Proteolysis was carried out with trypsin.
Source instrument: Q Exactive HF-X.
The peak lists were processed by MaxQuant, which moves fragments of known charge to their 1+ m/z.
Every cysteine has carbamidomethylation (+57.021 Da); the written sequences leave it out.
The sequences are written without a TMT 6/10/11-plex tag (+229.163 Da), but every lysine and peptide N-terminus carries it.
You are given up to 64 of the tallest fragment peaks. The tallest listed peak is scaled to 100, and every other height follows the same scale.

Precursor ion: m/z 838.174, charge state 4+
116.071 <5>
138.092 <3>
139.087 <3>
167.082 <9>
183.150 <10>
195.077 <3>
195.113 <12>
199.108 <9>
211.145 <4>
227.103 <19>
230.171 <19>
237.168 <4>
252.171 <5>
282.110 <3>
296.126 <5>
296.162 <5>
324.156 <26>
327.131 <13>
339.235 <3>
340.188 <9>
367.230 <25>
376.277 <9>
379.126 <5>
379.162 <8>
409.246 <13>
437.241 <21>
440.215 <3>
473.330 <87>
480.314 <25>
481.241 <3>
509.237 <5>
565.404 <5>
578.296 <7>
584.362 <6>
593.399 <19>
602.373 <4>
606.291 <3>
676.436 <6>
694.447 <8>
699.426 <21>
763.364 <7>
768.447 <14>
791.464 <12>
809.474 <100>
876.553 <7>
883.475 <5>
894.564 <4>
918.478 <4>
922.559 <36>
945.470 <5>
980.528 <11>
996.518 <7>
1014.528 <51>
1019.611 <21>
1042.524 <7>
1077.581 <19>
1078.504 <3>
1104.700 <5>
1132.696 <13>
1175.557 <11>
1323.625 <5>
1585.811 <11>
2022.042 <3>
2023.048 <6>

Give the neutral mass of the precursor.
3348.667 Da, i.e. (m/z − 1.00728) × 4.

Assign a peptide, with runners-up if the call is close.
HLLTDLPLPPELPGGDLS[+79.9663]PPDS[+79.9663]PEPK, 99%

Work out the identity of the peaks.
y1 376.277
y2 473.330
y2^2+ 237.168
y3 602.373
y4 699.426
y7 1078.504
y8 1175.557
b1 367.230
b2 480.314
b3 593.399
b4 694.447
b5 809.474
b6 922.559
b7 1019.611
b8 1132.696
y3-H2O 584.362
y5-H3PO4 768.447
y6-H3PO4 883.475
y7-H3PO4 980.528
y8-H3PO4 1077.581
b4-H2O 676.436
b5-H2O 791.464
a1 339.235
a3 565.404
a6 894.564
a8 1104.700
int LP-CO 183.150
int PP 195.113
int PE-CO 199.108
int LP 211.145
int PE 227.103
int PPE 324.156
int PGGD 327.131
int PEL 340.188
int LPPE 437.241
int PGGDL 440.215
tag ion 230.171

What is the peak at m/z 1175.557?
m/z: 1175.557 | Ion: y8 | Description: the last 8 residues (PPDSPEPK), charge 1+

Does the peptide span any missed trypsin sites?
No.